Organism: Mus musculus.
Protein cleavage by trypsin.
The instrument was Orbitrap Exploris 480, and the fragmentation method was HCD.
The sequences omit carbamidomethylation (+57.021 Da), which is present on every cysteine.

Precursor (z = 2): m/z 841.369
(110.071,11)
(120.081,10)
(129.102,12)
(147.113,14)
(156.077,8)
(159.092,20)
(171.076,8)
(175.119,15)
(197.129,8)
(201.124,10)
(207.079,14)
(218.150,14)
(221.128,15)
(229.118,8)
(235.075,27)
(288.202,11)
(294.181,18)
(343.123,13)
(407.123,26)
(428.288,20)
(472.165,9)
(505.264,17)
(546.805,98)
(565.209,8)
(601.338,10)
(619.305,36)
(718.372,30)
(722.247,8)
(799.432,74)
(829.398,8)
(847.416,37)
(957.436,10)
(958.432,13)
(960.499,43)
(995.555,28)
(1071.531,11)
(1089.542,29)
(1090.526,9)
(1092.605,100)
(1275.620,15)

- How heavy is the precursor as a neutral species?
  That works out to 1680.723 Da: (m/z − 1.00728) × 2.

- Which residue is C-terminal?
  Lysine (K).

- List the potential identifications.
  - M(ox)SGDWELEVNGTEAK: 99%

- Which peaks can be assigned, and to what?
  129.102 is y1-H2O, 147.113 is y1, 159.092 is Imm-W, 171.076 is b2-CH4SO, 201.124 is y2-NH3, 207.079 is a2, 218.150 is y2, 229.118 is internal-EV, 235.075 is b2, 343.123 is b4-CH4SO, 407.123 is b4, 505.264 is y5, 619.305 is y6, 718.372 is y7, 722.247 is b6, 829.398 is y8-H2O, 847.416 is y8, 960.499 is y9, 1071.531 is y10-H2O, 1089.542 is y10, 1275.620 is y11